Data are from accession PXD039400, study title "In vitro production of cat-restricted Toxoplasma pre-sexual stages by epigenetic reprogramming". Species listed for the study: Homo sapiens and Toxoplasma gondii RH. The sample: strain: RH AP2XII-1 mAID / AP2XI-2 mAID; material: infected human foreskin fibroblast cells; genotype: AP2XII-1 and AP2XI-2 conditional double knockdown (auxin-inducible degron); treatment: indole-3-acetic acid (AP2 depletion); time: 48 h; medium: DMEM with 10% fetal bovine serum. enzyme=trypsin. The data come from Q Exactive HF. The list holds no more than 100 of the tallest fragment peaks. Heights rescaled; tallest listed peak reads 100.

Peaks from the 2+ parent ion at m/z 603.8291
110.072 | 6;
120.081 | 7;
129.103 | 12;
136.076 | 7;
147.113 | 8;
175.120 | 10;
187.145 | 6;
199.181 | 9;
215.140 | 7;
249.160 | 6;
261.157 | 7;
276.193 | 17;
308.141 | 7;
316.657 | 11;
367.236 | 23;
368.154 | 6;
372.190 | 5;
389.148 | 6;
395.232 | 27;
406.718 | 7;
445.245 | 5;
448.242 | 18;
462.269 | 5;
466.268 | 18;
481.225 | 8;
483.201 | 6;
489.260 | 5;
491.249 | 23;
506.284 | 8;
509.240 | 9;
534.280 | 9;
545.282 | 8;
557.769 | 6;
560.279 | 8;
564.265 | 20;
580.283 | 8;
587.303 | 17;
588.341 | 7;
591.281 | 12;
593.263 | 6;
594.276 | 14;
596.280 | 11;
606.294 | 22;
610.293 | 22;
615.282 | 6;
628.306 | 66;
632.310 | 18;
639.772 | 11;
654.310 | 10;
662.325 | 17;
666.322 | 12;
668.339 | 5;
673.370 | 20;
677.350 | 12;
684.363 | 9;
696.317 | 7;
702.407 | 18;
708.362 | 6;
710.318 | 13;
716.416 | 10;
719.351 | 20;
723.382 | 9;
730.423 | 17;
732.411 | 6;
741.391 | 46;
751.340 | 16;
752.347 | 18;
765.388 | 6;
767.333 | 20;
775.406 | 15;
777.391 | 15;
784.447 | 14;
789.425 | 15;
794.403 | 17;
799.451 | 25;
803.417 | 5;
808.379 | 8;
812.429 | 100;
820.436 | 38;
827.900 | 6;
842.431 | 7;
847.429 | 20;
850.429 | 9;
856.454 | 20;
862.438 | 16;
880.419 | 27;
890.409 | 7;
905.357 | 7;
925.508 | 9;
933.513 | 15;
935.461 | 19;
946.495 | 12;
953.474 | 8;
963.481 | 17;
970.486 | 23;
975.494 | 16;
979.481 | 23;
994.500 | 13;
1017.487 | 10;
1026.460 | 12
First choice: [Gln->pyro-Glu]-QGLIAIHTENK
Chance of being right: 99%
Theoretical neutral mass: 1205.6404 Da; Error: +2.7 ppm; Explained intensity: 31%
Labelled peaks:
812.429  y(7)
628.306  y(5)
741.391  y(6)
395.232  b(4)
799.451  b(8)-H2O
367.236  a(4)
491.249  y(4)
610.293  y(5)-H2O
466.268  b(5)
129.103  y(1)-H2O
946.495  b(9)
716.416  b(7)
723.382  y(6)-H2O
925.508  y(8)
147.113  y(1)
406.718  y(7)(2+)
261.157  y(2)
110.072  imm(H)
372.190  y(3)-H2O